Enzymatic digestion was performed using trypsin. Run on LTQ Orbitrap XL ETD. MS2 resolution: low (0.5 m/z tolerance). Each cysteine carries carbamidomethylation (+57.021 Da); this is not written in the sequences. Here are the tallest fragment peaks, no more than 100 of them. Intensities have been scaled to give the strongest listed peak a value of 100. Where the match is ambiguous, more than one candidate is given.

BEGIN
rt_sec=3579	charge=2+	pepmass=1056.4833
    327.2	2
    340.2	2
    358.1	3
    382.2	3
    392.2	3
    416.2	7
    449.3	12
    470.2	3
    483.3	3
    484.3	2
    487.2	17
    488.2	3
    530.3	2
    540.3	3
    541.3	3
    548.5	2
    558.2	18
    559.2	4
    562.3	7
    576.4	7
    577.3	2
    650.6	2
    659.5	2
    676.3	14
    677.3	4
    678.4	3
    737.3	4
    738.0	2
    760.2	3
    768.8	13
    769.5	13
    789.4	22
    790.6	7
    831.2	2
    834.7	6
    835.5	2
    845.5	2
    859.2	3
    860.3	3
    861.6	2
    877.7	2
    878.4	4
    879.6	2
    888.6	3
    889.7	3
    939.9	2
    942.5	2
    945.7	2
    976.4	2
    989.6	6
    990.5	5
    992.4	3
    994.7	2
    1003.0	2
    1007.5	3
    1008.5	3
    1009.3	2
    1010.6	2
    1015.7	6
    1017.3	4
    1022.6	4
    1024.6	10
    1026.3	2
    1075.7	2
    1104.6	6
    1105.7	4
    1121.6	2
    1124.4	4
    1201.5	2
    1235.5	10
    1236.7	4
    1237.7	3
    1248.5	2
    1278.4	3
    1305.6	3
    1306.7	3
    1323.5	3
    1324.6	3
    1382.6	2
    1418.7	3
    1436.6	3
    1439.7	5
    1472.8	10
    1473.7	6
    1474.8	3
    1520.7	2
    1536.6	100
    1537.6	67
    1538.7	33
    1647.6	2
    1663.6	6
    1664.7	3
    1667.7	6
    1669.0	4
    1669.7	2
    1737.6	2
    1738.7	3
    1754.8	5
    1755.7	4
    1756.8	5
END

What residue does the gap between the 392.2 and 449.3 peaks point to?
The match is glycine (G): gap 57.1, residue mass 57.0.

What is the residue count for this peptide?
Residues: 21.

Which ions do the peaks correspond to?
b5-H2O 340.2, b5 358.1, y3 392.2, y4 449.3, b7-H2O 558.2, b7-H2O iso1 559.2, y5 562.3, b7 576.4, b7 iso1 577.3, y6 676.3, y6 iso1 677.3, y14 2+ 768.8, y7 789.4, y7 iso1 790.6, y8 888.6, y9 989.6, b11 1008.5, b11 iso1 1009.3, y10 1104.6, y10 iso1 1105.7, y11 1235.5, y11 iso1 1236.7, b14-H2O 1305.6, b14 1323.5, y12 1382.6, b15-H2O 1418.7, b15 1436.6, y13 1439.7, y14 1536.6, y14 iso1 1537.6, b17 1663.6, b17 iso1 1664.7, y15 1667.7, y16 1754.8, y16 iso1 1755.7

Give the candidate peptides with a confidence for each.
1) SGAAASMPGM(+15.99)MDTVLNLGMNK, probability 0.95

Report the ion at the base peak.
m/z 1536.6 is due to y14, that is, the last 14 residues (PGMMDTVLNLGMNK), charge 1+.